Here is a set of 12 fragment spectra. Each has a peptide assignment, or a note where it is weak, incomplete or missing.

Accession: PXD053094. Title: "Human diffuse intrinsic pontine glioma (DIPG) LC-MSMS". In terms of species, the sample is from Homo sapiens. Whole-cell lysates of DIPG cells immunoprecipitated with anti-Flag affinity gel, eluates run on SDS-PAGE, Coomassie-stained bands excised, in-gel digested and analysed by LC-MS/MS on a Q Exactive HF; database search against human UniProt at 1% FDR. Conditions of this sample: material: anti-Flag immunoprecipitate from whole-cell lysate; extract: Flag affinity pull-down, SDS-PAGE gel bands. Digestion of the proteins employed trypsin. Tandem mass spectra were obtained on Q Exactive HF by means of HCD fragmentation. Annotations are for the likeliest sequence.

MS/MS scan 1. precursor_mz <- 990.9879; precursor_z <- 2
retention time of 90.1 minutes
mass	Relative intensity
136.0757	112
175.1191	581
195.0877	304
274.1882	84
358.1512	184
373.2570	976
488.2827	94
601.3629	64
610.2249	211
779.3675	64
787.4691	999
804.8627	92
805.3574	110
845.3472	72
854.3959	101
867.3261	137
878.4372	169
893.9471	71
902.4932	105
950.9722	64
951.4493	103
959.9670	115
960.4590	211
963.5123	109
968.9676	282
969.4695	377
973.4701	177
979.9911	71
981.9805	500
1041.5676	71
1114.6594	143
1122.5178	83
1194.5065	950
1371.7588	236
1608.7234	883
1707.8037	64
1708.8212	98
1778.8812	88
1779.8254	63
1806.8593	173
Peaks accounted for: -
Assignment: none found

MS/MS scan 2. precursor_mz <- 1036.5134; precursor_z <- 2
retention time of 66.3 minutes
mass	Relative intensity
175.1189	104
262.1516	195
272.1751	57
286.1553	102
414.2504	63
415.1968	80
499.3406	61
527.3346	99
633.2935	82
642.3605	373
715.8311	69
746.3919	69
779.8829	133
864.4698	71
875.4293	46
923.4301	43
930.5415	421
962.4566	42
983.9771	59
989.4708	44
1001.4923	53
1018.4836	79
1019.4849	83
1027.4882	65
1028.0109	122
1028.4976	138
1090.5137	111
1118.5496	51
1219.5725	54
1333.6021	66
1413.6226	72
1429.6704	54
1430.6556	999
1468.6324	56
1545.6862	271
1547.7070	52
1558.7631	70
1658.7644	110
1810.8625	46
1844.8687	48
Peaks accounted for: y(13) at 1430.6556 | b(5) at 642.3605 | y(14) at 1545.6862 | y(2) at 262.1516 | y(10) at 1090.5137 | y(15) at 1658.7644 | y(1) at 175.1189 | int. VW at 286.1553 | b(4) at 527.3346 | y(6) at 633.2935 | int. WLD at 415.1968 | y(13)-NH3 at 1413.6226 | y(7) at 746.3919 | y(13)++ at 715.8311 | y(12) at 1333.6021 | parent-H2O++ at 1027.4882 | b(3) at 414.2504 | a(4) at 499.3406 | y(11) at 1219.5725 | y(16) at 1844.8687 | b(16) at 1810.8625 | y(8) at 875.4293 | y(9) at 989.4708
Assignment: KVWLDPNETNEIANAN[Deamidated]SR 80%; else KVWLDPNETNEIAN[Deamidated]ANSR 20%
Protein: Large ribosomal subunit protein eL19 (RPL19, P84098)

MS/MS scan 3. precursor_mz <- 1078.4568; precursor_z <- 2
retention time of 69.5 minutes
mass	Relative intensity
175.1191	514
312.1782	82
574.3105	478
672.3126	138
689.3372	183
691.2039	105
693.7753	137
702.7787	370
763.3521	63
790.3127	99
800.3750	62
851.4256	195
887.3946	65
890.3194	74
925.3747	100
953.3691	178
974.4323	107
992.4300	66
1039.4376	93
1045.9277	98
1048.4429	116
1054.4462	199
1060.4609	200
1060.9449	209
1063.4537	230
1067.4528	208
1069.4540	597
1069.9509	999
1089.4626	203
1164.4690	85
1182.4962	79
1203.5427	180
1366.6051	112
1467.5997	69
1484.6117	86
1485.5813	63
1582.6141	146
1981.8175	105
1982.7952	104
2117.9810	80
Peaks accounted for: parent-NH3++ at 1069.9509 | parent-H2O++ at 1069.4540 | y(1) at 175.1191 | y(4) at 574.3105 | y(9)-NH3 at 1089.4626 | y(5) at 689.3372 | y(10) at 1203.5427 | b(7) at 953.3691 | b(13) at 1582.6141 | y(5)-NH3 at 672.3126 | y(11) at 1366.6051 | y(8)-H2O at 974.4323 | a(7) at 925.3747 | b(6) at 790.3127 | b(9) at 1164.4690 | y(2) at 312.1782 | y(7)-H2O at 887.3946 | y(6)-H2O at 800.3750
Assignment: FVINYDYPNSSEDYVHR plus a calcium ion in place of two protons (+37.947 Da), site not determined 40%; else something unlisted 60%

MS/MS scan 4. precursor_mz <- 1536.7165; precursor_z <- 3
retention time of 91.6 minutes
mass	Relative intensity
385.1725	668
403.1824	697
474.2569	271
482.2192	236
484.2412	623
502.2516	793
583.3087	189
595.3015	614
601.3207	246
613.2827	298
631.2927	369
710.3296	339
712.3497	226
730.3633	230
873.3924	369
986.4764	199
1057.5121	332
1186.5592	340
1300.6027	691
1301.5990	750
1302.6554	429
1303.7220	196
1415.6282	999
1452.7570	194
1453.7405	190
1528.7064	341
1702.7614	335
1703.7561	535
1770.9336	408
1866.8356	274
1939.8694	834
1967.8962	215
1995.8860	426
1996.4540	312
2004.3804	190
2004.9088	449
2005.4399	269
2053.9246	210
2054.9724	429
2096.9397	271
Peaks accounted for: y(11) at 1415.6282 | y(32)++ at 1939.8694 | b(5) at 502.2516 | y(10) 13C at 1301.5990 | b(4) at 403.1824 | y(10) at 1300.6027 | b(4)-H2O at 385.1725 | b(5)-H2O at 484.2412 | y(4) at 595.3015 | b(36)-H2O++ at 2054.9724 | y(33)-NH3++ at 1995.8860 | y(6) at 873.3924 | y(12) at 1528.7064 | y(9) at 1186.5592 | y(5) at 710.3296 | b(30)-H2O++ at 1702.7614 | y(8) at 1057.5121 | a(5) at 474.2569 | b(6) at 601.3207 | y(3) at 482.2192 | b(7) at 730.3633 | b(7)-H2O at 712.3497 | y(34)++ at 2053.9246 | y(7) at 986.4764 | y(33)++ at 2004.3804 | b(6)-H2O at 583.3087
Assignment: VSDTVVEPYNATLSIHQLVEN[Deamidated]TDETYC[Carbamidomethyl]IDNEALYDIC[Carbamidomethyl]FR 40%; else VSDTVVEPYN[Deamidated]ATLSIHQLVENTDETYC[Carbamidomethyl]IDNEALYDIC[Carbamidomethyl]FR 40%; else VSDTVVEPYNATLSIHQ[Deamidated]LVENTDETYC[Carbamidomethyl]IDNEALYDIC[Carbamidomethyl]FR 10%; else something unlisted 10%
Protein: Tubulin beta-3 chain (TUBB3, Q13509)

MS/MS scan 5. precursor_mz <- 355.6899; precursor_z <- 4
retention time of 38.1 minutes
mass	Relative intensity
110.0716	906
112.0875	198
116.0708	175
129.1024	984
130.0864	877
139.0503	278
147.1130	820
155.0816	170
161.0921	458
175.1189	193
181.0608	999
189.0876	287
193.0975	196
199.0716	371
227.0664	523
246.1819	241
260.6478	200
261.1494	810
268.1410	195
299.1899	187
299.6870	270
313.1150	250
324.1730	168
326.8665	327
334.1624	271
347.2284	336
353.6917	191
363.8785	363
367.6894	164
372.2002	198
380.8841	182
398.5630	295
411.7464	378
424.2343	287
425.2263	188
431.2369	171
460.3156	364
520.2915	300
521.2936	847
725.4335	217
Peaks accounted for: y(1)-H2O at 129.1024 | Imm-H at 110.0716 | y(1)-NH3 at 130.0864 | y(1) at 147.1130 | b(2) at 227.0664 | y(8)++ at 411.7464 | a(2) at 199.0716 | y(4) at 460.3156 | y(3) at 347.2284 | y(9)+++ at 326.8665 | y(11)+++ at 398.5630 | y(2) at 246.1819 | y(7) at 725.4335 | Imm-R-NH3 at 112.0875 | int. SQR at 372.2002 | y(5)++ at 299.1899
Assignment: [Glu->pyro-Glu]-EDSQRPGAHLTVK 65%; else something unlisted 35%

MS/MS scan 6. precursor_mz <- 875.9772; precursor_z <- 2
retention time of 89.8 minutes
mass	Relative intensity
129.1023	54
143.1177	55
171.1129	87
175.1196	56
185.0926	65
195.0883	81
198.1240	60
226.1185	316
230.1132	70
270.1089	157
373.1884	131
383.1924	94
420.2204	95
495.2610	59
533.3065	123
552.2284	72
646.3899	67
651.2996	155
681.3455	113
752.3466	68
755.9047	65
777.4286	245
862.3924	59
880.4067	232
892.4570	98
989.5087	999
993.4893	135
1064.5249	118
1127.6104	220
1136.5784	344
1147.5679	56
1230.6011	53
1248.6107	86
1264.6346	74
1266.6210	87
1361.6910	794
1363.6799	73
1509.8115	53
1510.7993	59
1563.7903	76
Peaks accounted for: y(9) at 1127.6104 | b(2) at 171.1129 | y(13)-NH3 at 1563.7903 | a(2) at 143.1177 | y(1)-H2O at 129.1023 | y(12) at 1509.8115
Assignment: GLAPD[Carbamidomethyl]LPEDLYHLIK 35%; else something unlisted 65%

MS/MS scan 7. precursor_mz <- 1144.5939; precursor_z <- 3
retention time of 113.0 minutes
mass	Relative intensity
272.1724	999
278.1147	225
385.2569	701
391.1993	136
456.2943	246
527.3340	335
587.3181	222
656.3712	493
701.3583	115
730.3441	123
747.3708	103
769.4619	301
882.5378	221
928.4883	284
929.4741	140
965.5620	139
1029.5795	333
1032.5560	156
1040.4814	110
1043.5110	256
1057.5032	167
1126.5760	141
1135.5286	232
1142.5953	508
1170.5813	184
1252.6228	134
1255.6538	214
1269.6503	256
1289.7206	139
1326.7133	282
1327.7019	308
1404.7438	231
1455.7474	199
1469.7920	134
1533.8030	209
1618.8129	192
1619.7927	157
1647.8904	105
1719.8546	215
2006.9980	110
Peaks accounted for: y(2) at 272.1724 | y(3) at 385.2569 | a(9) at 1142.5953 | y(6) at 656.3712 | y(5) at 527.3340 | y(9) at 1029.5795 | y(7) at 769.4619 | b(10) at 1269.6503 | y(4) at 456.2943 | y(12) at 1404.7438 | b(2) at 278.1147 | y(8) at 882.5378 | y(13) at 1533.8030 | y(25)-NH3++ at 1455.7474 | b(9) at 1170.5813 | b(8) at 1057.5032 | y(11) at 1289.7206 | b(3) at 391.1993 | b(10)-NH3 at 1252.6228 | b(6)-NH3 at 730.3441 | b(8)-NH3 at 1040.4814 | b(6) at 747.3708
Assignment: YNLINEYFLVGVTEELEDFIM[Oxidation]LLEAALPR as its M+1 isotope 99%
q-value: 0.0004
Protein: Heparan sulfate 2-O-sulfotransferase 1 (HS2ST1, Q7LGA3)
Stretches of unproven order: Y1-N2, I4-E6, Y7-F8, G11-L16, F19-I20, P28-R29

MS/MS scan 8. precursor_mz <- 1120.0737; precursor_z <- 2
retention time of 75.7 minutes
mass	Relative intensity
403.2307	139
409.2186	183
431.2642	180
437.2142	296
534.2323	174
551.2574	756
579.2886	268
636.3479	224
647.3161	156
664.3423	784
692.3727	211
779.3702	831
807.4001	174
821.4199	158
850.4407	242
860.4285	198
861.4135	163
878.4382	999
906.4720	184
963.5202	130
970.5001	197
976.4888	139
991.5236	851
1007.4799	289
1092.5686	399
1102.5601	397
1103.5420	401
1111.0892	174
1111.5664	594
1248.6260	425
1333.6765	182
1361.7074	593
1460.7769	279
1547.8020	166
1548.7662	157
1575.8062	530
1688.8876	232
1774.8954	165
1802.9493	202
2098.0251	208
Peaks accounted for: b(6) at 664.3423 | b(5) at 551.2574 | parent-NH3++ at 1111.5664 | y(14) at 1575.8062 | b(4) at 437.2142 | y(15) at 1688.8876 | a(6) at 636.3479 | y(17)++ at 970.5001 | b(8) at 906.4720 | a(4) at 409.2186 | y(12) at 1333.6765 | b(7) at 807.4001 | b(5)-NH3 at 534.2323 | b(6)-NH3 at 647.3161 | y(4) at 403.2307
Assignment: LGEHNIE[Methyl]VLEGNEQFINAAK 40%; else something unlisted 60%

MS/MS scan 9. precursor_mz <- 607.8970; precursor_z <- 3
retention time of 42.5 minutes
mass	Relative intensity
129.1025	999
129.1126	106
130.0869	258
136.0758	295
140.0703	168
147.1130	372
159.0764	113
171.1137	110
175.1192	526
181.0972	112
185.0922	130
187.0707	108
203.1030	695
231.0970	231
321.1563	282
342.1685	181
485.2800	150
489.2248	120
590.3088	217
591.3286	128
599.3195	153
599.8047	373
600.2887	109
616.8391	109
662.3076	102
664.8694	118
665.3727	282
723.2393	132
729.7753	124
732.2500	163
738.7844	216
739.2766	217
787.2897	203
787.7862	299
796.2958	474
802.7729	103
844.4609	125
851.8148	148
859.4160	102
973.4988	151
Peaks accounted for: y(1)-H2O at 129.1025 | a(2) at 203.1030 | y(15)++ at 796.2958 | y(1) at 147.1130 | y(15)-NH3++ at 787.7862 | y(1)-NH3 at 130.0869 | b(2) at 231.0970 | y(14)++ at 738.7844 | y(15)-H2O++ at 787.2897 | y(16)-H2O++ at 851.8148 | y(14)-H2O++ at 729.7753 | y(6) at 662.3076
Assignment: TEDGGEFEEGASENNAK, carrying a calcium ion in place of two protons (+37.947 Da) at an undetermined site 40%; else something unlisted 60%

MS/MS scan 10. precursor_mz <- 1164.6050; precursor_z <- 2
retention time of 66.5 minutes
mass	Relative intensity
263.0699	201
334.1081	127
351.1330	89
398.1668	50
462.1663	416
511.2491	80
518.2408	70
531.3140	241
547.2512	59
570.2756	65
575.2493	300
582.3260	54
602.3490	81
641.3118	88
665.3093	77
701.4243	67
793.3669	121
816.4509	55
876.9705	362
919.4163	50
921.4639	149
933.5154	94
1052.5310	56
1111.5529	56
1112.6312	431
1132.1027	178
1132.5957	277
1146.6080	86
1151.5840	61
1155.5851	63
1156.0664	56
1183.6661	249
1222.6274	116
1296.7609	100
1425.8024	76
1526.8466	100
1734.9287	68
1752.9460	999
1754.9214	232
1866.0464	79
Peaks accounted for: y(17) at 1752.9460 | y(11) at 1112.6312 | b(4) at 462.1663 | y(17)++ at 876.9705 | b(5) at 575.2493 | parent-CH4SO++ 13C at 1132.5957 | y(12) at 1183.6661 | y(5) at 531.3140 | b(2) at 263.0699 | parent-CH4SO++ at 1132.1027 | b(3) at 334.1081 | y(15) at 1526.8466 | y(13) at 1296.7609 | y(18)++ at 933.5154 | int. PETEIA at 641.3118 | y(6) at 602.3490 | b(5)-CH4SO at 511.2491 | y(18) at 1866.0464 | y(14) at 1425.8024 | y(17)-H2O at 1734.9287 | y(7) at 701.4243 | int. PETEI at 570.2756 | parent-NH3++ at 1155.5851 | y(8) at 816.4509 | int. PAKDVA at 582.3260 | b(4)-CH4SO at 398.1668
Assignment: DM[Oxidation]AQLPETEIAPAKDVAPSTVK as its M+1 isotope 99%
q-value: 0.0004
Protein: Microtubule-associated protein 4 (MAP4, P27816)
Stretches of unproven order: D1-M2, P6-E7, P12-K14, P18-K22

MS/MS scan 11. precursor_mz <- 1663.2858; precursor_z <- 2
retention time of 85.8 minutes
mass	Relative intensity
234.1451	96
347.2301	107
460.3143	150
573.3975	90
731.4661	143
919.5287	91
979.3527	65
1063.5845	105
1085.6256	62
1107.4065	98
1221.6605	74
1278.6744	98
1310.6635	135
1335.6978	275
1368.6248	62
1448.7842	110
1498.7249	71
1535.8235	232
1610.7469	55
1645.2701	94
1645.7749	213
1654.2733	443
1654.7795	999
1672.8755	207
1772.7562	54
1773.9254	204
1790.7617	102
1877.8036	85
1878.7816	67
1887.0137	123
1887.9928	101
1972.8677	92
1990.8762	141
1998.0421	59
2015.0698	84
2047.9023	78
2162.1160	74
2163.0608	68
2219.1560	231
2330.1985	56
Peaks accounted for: parent-NH3++ at 1654.7795 | parent-H2O++ at 1654.2733 | y(15) at 1335.6978 | y(17) at 1535.8235 | y(23) at 2219.1560 | y(18) at 1672.8755 | y(19) at 1773.9254 | y(4) at 460.3143 | y(7) at 731.4661 | b(17) at 1990.8762 | y(26)++ at 1310.6635 | y(20) at 1887.0137 | y(16) at 1448.7842 | y(3) at 347.2301 | y(11) at 1063.5845 | b(15) at 1790.7617 | y(14) at 1278.6744 | b(9) at 1107.4065 | y(2) at 234.1451 | b(17)-H2O at 1972.8677 | y(9) at 919.5287 | y(5) at 573.3975 | b(16) at 1877.8036 | y(21) at 2015.0698 | b(18) at 2047.9023 | y(22) at 2162.1160 | y(13) at 1221.6605 | y(29)++ at 1498.7249 | b(8) at 979.3527 | y(21)-NH3 at 1998.0421 | y(24)-NH3 at 2330.1985 | b(15)-H2O at 1772.7562
Assignment: EAESC[Carbamidomethyl]D[Methyl]C[Carbamidomethyl]LQGFQLTHSLGGGTGSGMGTLLISK 65%; else E[Methyl]AESC[Carbamidomethyl]DC[Carbamidomethyl]LQGFQLTHSLGGGTGSGMGTLLISK 5%; else E[Methyl]AESC[Carbamidomethyl]DC[Carbamidomethyl]LQGFQLTHSLGGGTGSGMGTLLLSK 5%; else EAE[Methyl]SC[Carbamidomethyl]DC[Carbamidomethyl]LQGFQLTHSLGGGTGSGMGTLLISK 5%

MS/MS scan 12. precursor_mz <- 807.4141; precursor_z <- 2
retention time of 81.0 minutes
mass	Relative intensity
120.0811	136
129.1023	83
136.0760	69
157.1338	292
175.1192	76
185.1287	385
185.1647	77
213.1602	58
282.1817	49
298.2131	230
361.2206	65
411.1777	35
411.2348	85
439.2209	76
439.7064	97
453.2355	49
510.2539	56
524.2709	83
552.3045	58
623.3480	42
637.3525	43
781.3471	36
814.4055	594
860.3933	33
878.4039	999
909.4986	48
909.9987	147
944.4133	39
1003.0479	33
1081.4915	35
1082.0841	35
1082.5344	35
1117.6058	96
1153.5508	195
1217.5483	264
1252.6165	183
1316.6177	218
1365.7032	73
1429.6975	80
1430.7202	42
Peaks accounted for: y(8) at 878.4039 | y(8)-CH4SO at 814.4055 | b(2) at 185.1287 | a(2) at 157.1338 | y(11) at 1217.5483 | b(3) at 298.2131 | y(12) at 1316.6177 | y(11)-CH4SO at 1153.5508 | y(12)-CH4SO at 1252.6165 | y(8)++ at 439.7064 | y(13) at 1429.6975 | int. LV-CO at 185.1647 | y(1) at 175.1192 | int. VD[Dehydrated]LE at 439.2209 | y(13)-CH4SO at 1365.7032 | y(3) at 361.2206 | int. LV at 213.1602 | y(7) at 781.3471 | y(8)-H2O at 860.3933
Assignment: AILVD[Dehydrated]LEPGTM[Oxidation]DSVR 60%; else AILVDLE[Dehydrated]PGTM[Oxidation]DSVR 25%; else something unlisted 15%